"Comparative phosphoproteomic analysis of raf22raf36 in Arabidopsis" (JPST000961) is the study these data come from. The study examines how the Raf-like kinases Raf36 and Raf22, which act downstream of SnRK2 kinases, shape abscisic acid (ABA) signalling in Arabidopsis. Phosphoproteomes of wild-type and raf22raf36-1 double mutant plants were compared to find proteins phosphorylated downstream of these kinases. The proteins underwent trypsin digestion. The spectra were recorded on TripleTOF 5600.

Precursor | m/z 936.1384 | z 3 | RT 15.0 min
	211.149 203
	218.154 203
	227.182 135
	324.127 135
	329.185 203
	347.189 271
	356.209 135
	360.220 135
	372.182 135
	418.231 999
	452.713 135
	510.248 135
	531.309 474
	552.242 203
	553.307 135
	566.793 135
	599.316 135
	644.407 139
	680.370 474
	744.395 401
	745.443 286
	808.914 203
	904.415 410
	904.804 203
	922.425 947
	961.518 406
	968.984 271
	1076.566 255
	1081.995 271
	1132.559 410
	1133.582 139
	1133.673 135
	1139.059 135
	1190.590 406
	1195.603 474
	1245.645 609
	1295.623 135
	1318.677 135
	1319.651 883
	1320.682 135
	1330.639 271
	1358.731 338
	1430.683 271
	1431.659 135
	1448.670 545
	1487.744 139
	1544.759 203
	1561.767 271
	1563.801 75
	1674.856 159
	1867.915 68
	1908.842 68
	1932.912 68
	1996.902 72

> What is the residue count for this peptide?
Residues: 26.

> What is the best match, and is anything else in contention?
DAHVETPTAPIILEENDSETLIAEAK
Confidence: 0.99

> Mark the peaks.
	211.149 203 unassigned
	218.154 203 y2
	227.182 135 unassigned
	324.127 135 b3
	329.185 203 y3-H2O
	347.189 271 y3
	356.209 135 unassigned
	360.220 135 unassigned
	372.182 135 internal LEE
	418.231 999 y4
	452.713 135 b9-H2O++
	510.248 135 b10++
	531.309 474 y5
	552.242 203 b5
	553.307 135 unassigned
	566.793 135 b11++
	599.316 135 unassigned
	644.407 139 y6
	680.370 474 unassigned
	744.395 401 b14++
	745.443 286 y7
	808.914 203 b15++
	904.415 410 b9-H2O
	904.804 203 unassigned
	922.425 947 b9
	961.518 406 y9
	968.984 271 unassigned
	1076.566 255 y10
	1081.995 271 b20++
	1132.559 410 b11
	1133.582 139 unassigned
	1133.673 135 unassigned
	1139.059 135 unassigned
	1190.590 406 y11
	1195.603 474 unassigned
	1245.645 609 b12
	1295.623 135 unassigned
	1318.677 135 unassigned
	1319.651 883 y12
	1320.682 135 unassigned
	1330.639 271 b25++
	1358.731 338 b13
	1430.683 271 y13-H2O
	1431.659 135 y13-NH3
	1448.670 545 y13
	1487.744 139 b14
	1544.759 203 y14-NH3
	1561.767 271 y14
	1563.801 75 unassigned
	1674.856 159 y15
	1867.915 68 y17-NH3
	1908.842 68 unassigned
	1932.912 68 b18
	1996.902 72 unassigned

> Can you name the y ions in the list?
y2, y3, y4, y5, y6, y7, y9, y10, y11, y12, y13, y14 and y15.

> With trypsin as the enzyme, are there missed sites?
The peptide contains none.